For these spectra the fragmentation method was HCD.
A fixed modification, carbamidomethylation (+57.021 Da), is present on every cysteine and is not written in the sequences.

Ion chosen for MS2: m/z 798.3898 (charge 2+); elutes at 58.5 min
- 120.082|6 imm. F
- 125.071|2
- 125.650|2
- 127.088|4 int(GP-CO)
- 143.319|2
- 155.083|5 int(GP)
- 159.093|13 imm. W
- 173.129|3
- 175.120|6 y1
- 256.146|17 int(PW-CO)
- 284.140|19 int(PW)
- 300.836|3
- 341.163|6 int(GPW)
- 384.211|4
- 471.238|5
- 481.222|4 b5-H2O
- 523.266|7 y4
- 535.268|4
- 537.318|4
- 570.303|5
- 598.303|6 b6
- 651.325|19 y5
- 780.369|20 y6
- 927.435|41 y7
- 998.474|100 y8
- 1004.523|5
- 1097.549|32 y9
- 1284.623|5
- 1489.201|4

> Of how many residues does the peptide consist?
14 residues.

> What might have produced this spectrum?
{"SAGPWVAFEQSNFR": "99%"}

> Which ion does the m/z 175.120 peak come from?
m/z 175.120 corresponds to y1, i.e. the last residue (R), charge 1+.